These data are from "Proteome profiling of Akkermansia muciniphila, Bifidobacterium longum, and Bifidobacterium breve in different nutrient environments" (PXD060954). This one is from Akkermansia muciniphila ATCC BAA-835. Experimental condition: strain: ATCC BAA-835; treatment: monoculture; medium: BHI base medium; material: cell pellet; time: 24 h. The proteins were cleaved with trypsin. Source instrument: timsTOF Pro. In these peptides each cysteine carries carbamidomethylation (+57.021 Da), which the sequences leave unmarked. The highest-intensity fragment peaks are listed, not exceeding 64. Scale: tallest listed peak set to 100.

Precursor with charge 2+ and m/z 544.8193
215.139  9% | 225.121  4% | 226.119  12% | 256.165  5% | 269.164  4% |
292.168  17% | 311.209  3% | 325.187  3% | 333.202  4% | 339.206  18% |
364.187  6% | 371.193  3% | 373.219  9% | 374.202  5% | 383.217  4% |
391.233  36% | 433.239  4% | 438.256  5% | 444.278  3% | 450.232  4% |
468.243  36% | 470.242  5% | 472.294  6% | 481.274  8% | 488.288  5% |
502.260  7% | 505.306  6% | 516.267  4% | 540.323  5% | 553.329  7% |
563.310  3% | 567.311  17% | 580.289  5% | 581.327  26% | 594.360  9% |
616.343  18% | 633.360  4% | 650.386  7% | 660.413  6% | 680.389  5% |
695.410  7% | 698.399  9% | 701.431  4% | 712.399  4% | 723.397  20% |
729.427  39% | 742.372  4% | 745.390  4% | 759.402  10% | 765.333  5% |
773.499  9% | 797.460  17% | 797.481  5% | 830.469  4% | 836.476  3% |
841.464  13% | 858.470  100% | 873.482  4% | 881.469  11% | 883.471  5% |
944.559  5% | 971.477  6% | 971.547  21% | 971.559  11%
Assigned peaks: 698.399: y6, 797.481: y7 +V, 292.168: b2 +YK, 391.233: b3 +V, 488.288: b4 +P, 616.343: b5 +Q, 729.427: b6 +L, 858.470: b7 +E, 971.559: b8 +I, 680.389: y6-18, 373.219: b3-18, 374.202: b3-17, 712.399: b6-17, 701.431: a6, 830.469: a7, 325.187: internal VPQ, 371.193: internal QLE, 468.243: internal PQLE, 581.327: internal PQLEI
Proposed peptide: YKVPQLEIV
ID confidence: firm, 99%
PTMs: none | Theoretical neutral mass: 1087.6277 Da | Mass error: -3.4 ppm | Bond coverage: 7 of 8 | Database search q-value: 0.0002 | Precursor neutral mass: 1087.624 Da